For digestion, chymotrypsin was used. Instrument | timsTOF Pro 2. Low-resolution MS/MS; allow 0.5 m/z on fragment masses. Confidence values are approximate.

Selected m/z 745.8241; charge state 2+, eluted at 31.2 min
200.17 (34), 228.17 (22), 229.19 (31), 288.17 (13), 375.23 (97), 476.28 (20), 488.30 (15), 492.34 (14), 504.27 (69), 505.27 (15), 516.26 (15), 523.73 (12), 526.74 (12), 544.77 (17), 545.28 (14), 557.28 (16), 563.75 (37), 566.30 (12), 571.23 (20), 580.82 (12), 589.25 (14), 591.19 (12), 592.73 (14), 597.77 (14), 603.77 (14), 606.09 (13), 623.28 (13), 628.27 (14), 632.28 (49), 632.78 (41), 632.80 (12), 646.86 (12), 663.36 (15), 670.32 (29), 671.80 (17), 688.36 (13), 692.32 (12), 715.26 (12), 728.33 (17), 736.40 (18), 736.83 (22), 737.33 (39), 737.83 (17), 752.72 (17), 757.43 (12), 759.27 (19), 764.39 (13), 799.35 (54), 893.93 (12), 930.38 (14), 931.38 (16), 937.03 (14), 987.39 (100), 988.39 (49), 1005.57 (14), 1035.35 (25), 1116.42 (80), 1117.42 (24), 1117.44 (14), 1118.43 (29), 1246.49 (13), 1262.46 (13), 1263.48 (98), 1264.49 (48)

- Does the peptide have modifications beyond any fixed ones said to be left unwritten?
  Yes, it has carbamidomethylation on C8.

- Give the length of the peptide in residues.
  Peptide length = 13 residues.

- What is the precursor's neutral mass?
  That works out to 1489.634 Da: (m/z − 1.00728) × 2.

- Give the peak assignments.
  a2 at 200.17, b2 at 228.17, y2 at 229.19, b3 at 375.23, a4 at 476.28, b4 at 504.27, b4 13C at 505.27, y11++ at 632.28, y6 at 670.32, b6 at 692.32, precursor-H2O++ at 736.83, y7 at 799.35, y8 at 930.38, y9 at 987.39, y9 13C at 988.39, y10 at 1116.42, y10 13C at 1117.42, b9 at 1118.43, b11 at 1262.46, y11 at 1263.48, y11 13C at 1264.49

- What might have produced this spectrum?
  NIFEGMEC[Carbamidomethyl]HGSPL - very strong

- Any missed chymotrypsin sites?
  The missed-cleavage count is 1, with no cut after F3.

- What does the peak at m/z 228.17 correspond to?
  m/z 228.17: b2, the first 2 residues (NI), charge 1+.

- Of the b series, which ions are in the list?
  b2, b3, b4, b6, b9 and b11.

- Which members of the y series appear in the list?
  y2, y6, y7, y8, y9, y10 and y11.